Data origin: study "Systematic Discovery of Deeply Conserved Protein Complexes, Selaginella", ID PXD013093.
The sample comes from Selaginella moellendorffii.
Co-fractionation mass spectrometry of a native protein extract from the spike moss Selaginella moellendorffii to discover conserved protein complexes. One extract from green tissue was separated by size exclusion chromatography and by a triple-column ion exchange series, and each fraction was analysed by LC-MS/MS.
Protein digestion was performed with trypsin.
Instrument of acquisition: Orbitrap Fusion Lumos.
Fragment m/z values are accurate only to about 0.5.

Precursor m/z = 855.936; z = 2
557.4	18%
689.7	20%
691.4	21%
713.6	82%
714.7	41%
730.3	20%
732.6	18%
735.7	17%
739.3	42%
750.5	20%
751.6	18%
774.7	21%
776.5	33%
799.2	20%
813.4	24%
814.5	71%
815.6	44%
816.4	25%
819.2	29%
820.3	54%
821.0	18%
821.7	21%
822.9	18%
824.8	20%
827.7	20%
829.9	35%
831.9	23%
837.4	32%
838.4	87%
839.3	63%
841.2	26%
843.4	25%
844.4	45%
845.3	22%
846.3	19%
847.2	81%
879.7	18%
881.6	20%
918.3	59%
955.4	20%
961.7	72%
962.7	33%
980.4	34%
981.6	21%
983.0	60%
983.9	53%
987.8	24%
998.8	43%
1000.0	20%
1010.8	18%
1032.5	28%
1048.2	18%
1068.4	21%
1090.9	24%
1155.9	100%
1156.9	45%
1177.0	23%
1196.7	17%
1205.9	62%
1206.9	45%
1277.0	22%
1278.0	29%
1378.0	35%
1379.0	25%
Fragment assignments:
713.6  y7
814.5  y8
961.7  y9
1090.9  y10
1205.9  y11
1277.0  y12
1378.0  y13
689.7  y13²⁺
739.3  y14²⁺
774.7  y15²⁺
750.5  b7
998.8  b9
732.6  b7-H2O
879.7  b8-H2O
847.2  p-H2O²⁺
714.7  y7 iso1
815.6  y8 iso1
962.7  y9 iso1
1206.9  y11 iso1
1379.0  y13 iso1
Assignment: YAVTADEFTPELVGAK
Confidence: 0.99
Modifications: none; Elemental formula: C78H119N17O26; Calculated mass: 1709.8512 Da; Bonds covered: 9 of 15; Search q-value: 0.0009; Neutral mass: 1709.857 Da